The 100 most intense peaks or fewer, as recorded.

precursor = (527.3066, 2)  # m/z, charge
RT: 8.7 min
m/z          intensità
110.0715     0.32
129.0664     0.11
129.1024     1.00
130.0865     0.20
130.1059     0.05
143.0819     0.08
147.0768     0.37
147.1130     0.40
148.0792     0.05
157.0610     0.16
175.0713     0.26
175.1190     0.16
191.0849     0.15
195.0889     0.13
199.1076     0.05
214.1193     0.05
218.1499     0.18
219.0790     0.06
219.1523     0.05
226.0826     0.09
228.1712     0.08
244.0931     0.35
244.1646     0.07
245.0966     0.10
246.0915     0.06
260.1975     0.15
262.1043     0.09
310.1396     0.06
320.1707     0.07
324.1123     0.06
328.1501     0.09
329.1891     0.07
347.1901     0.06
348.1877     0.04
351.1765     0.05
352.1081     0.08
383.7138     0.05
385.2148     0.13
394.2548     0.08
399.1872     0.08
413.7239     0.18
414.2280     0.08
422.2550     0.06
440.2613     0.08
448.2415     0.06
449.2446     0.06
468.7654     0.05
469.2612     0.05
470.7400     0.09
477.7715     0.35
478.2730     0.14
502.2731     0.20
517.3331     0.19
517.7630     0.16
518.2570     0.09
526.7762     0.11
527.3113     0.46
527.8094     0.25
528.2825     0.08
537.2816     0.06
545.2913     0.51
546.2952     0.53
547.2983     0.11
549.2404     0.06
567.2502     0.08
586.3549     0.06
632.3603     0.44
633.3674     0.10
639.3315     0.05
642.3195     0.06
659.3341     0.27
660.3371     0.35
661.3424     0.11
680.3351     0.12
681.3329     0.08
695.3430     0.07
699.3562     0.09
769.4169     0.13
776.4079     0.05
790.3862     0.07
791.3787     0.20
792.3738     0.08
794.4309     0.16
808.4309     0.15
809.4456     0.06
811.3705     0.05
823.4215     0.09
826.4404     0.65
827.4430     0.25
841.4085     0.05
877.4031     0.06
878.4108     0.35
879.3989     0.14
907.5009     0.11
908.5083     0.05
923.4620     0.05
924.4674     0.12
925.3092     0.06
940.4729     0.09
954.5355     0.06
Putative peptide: VKGHDGSLLK
How sure: near certain
Alternatives: none in contention
Modifications: none; Calculated monoisotopic mass: 1052.5978 Da; Matched intensity: 38%; Bond coverage: 7 of 9; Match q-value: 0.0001; Organism: Bos taurus
Explained peaks:
147.1130	y1 +K
260.1975	y2 +L
517.3331	y5 +GSL
632.3603	y6 +D
769.4169	y7 +H
385.2148	y7++
826.4404	y8 +G
413.7239	y8++
954.5355	y9 +K
477.7715	y9++
228.1712	b2 +VK
422.2550	b4 +GH
537.2816	b5 +D
907.5009	b9
129.1024	y1-H2O
130.0865	y1-NH3
808.4309	y8-H2O
468.7654	y9-H2O++
469.2612	y9-NH3++
776.4079	b8-H2O
394.2548	a4
110.0715	imm. H
130.1059	y1-H2O isotope
414.2280	y8++ isotope
478.2730	y9++ isotope
633.3674	y6 isotope
827.4430	y8 isotope
908.5083	b9 isotope

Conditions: The sample analysed here came from Bos taurus. Recorded for this sample: strain: Holstein; material: rumen epithelium. Proteins were digested with trypsin. Measured on Q Exactive HF (HCD).